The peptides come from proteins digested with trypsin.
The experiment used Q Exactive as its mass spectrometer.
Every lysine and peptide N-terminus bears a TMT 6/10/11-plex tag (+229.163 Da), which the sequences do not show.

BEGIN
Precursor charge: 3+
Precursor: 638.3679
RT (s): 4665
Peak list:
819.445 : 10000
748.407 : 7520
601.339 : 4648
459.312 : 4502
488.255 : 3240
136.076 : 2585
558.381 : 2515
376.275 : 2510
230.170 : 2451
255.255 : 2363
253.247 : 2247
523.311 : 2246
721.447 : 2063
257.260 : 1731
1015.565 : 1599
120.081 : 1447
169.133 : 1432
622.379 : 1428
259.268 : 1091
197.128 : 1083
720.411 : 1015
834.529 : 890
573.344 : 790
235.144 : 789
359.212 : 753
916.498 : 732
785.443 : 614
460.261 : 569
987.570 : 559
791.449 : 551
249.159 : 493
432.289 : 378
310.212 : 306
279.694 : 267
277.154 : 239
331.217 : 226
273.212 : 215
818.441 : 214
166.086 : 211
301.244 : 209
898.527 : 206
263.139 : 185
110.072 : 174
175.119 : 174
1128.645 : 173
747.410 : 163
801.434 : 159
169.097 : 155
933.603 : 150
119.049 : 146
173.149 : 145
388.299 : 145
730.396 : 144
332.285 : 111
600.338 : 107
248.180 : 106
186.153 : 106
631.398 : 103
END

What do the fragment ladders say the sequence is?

Precursor (3+) at m/z 638.3679: neutral mass 1912.082 Da.

y ions in order from the C-terminus, measured from water plus a proton (19.018):
y1 376.275: +357.257 = K(+229.16)
y2 523.311: +147.036 = M(+15.99)
y3 622.379: +99.068 = V
y4 785.443: +163.064 = Y
y5 898.527: +113.084 = L/I
Difference between MH+ and the last y ion: 1014.56 = a gap, left open

b ions read from the N-terminal end; the starting point is a proton (1.007):
b1 359.212: +358.205 = E with the terminal +229.16
b2 488.255: +129.043 = E
b3 601.339: +113.084 = L/I
b4 748.407: +147.068 = F
b5 819.445: +71.038 = A
b6 916.498: +97.053 = P
b7 1015.565: +99.067 = V
b8 1128.645: +113.080 = L/I

Match = EELFAPVLYVM(ox)K, mass (calc.) = 1912.079 Da. The ladders do not distinguish L from I.

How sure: very high
Peak identities: 120.08 (imm. F), 136.08 (imm. Y), 169.10 (int(AP)), 169.13 (int(PV-CO)), 197.13 (int(PV)), 230.17 (cleaved tag), 235.14 (int(YV-CO)), 249.16 (int(LY-CO)), 263.14 (int(YV)), 277.15 (int(LY)), 310.21 (int(PVL)), 331.22 (a1), 359.21 (b1), 376.28 (y1), 459.31 (y2-CH4SO), 460.26 (a2), 488.26 (b2), 523.31 (y2), 558.38 (y3-CH4SO), 573.34 (a3), 601.34 (b3), 622.38 (y3), 720.41 (a4), 721.45 (y4-CH4SO), 730.40 (b4-H2O), 748.41 (b4), 785.44 (y4), 791.45 (a5), 801.43 (b5-H2O), 819.45 (b5), 834.53 (y5-CH4SO), 898.53 (y5), 916.50 (b6), 987.57 (a7), 1015.57 (b7), 1128.65 (b8)